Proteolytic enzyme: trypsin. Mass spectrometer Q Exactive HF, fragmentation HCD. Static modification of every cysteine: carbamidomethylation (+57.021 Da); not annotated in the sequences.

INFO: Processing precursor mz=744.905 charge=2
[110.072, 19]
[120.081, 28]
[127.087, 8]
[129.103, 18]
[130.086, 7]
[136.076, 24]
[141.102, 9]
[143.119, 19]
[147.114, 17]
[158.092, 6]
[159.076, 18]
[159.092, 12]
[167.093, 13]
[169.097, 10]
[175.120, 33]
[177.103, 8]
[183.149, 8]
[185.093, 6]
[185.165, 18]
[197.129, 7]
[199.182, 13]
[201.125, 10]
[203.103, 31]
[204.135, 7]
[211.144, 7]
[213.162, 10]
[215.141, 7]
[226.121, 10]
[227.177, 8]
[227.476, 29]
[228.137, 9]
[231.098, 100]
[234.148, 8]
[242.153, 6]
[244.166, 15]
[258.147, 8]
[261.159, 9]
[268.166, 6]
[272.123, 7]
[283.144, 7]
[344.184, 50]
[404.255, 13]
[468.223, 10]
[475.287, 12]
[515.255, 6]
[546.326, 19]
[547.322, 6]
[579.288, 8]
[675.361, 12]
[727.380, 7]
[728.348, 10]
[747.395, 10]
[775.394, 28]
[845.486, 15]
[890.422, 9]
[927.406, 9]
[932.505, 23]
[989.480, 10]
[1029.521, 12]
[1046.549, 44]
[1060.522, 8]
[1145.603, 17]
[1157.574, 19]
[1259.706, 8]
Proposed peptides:
- TELVNSVAEAAGLSK, probability 90%
PTMs: none
Matched intensity: 47%
Bond coverage: 11 of 14
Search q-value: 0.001
Stretches of unproven order: T1-E2, V7-A8, G12-L13
Ion assignments: 147.114 is y1, 234.148 is y2, 404.255 is y4, 475.287 is y5, 546.326 is y6, 675.361 is y7, 845.486 is y9, 932.505 is y10, 1046.549 is y11, 1145.603 is y12, 231.098 is b2, 344.184 is b3, 129.103 is y1-18, 130.086 is y1-17, 1029.521 is y11-17, 515.255 is y11-17^2+, 203.103 is a2, 185.165 is int. LV-28, 201.125 is int. LS, 213.162 is int. LV, 258.147 is int. SVA, 272.123 is int. AEA